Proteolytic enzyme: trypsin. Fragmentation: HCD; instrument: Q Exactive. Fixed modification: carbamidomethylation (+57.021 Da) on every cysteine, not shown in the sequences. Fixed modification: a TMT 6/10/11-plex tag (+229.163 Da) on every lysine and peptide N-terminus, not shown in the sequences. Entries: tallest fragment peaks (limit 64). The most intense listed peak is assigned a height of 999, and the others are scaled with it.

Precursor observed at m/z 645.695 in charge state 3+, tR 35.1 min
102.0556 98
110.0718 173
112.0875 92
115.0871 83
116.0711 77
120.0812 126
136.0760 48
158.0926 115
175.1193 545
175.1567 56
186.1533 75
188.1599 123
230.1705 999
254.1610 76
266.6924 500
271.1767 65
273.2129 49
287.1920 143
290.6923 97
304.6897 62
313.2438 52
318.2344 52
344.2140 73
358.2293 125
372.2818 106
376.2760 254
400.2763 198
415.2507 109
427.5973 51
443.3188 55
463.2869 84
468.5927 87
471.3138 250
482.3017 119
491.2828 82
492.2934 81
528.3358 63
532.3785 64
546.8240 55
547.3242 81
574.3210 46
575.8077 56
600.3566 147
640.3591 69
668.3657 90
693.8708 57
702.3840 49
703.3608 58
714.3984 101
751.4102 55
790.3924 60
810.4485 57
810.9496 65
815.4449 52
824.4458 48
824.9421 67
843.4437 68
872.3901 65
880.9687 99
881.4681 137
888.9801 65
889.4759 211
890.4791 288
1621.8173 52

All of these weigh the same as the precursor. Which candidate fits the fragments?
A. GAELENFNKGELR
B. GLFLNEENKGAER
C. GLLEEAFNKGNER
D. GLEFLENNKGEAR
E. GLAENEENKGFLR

Result: E, GLAENEENKGFLR. Matched b and y ions: 10 for A, 5 for B, 5 for C, 5 for D and 13 for E.

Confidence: 0.99
Fragment matches: 175.1193 = y1, 492.2934 = y4, 482.3017 = y6^2, 546.8240 = y7^2, 668.3657 = y9^2, 824.9421 = y12^2, 287.1920 = b1, 400.2763 = b2, 471.3138 = b3, 600.3566 = b4, 714.3984 = b5, 843.4437 = b6, 824.4458 = b11^2, 158.0926 = y1-17, 271.1767 = y2-17, 815.4449 = b11-18^2, 372.2818 = a2, 443.3188 = a3, 102.0556 = imm(E), 112.0875 = imm(R-17), 120.0812 = imm(F), 230.1705 = tag ion